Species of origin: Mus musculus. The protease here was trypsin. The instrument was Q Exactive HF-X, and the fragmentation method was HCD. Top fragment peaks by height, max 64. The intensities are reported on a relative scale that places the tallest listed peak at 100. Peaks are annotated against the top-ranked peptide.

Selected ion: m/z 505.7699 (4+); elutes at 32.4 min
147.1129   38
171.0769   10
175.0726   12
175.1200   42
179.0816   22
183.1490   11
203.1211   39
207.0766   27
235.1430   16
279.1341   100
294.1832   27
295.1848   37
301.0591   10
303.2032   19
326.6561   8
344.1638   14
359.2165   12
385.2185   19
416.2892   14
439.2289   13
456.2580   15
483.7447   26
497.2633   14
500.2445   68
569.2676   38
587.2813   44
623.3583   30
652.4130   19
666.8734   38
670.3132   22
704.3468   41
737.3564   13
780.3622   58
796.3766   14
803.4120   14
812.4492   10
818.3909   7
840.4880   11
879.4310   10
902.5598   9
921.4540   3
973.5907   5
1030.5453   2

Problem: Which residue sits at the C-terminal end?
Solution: Lysine, i.e. K.

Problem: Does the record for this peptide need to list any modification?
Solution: Negative.

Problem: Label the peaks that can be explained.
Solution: 147.1129: y1 +K; 303.2032: y3 +GV; 416.2892: y4 +I; 652.4130: y6 +HV; 902.5598: y8 +HI; 973.5907: y9 +A; 623.3583: y12^2 +SGQ; 666.8734: y13^2 +S; 385.2185: b3 +RVE; 500.2445: b4 +D; 587.2813: b5 +S; 569.2676: b5-18; 670.3132: b6-18; 879.4310: b17-17^2

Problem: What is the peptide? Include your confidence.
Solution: RVEDSTSSGQAHIHVIGVK [very high, 99%]

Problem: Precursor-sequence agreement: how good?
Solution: The calculated m/z comes out at 505.7697, for an error of +0.4 ppm.

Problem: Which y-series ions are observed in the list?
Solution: y1, y3, y4, y6, y8, y9, y12 and y13.